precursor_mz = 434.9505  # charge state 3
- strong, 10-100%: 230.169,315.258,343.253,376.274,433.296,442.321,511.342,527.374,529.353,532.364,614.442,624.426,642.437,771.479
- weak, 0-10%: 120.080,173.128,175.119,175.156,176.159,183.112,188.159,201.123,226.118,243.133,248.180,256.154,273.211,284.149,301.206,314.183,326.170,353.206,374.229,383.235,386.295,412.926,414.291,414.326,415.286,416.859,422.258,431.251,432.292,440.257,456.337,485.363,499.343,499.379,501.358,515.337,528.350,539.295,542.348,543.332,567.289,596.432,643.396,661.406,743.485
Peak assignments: y1 +K(tmt) at 376.274 | y2 +G at 433.296 | y3 +V at 532.364 | y4 +E at 661.406 | b1 +(tmt)-L at 343.253 | b2 +V at 442.321 | b3 +S at 529.353 | b4 +L at 642.437 | b5 +E at 771.479 | y2-H2O at 415.286 | y3-NH3 at 515.337 | y4-H2O at 643.396 | y6-H2O^2+ at 422.258 | b3-H2O at 511.342 | b4-H2O at 624.426 | a1 at 315.258 | a2 at 414.326 | a3 at 501.358 | a4 at 614.442 | a5 at 743.485 | int(SL-CO) at 173.128 | int(SL-H2O) at 183.112 | int(SL) at 201.123 | int(LE) at 243.133 | intact tag at 230.169
Candidates:
1. (tmt)-LVSLEVGK(tmt), 0.99
Mods: a TMT 6/10/11-plex tag on the N-terminus and a TMT 6/10/11-plex tag on K8
Monoisotopic mass: 1301.8324 Da
Matched intensity: 86%
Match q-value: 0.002
Species: Drosophila melanogaster

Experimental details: Sample origin: Drosophila melanogaster. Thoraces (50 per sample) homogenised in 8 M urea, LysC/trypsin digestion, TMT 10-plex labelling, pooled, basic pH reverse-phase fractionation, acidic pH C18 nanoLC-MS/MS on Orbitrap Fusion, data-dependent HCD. Digestion protease: trypsin. Instrument: Orbitrap Fusion (fragmentation by HCD).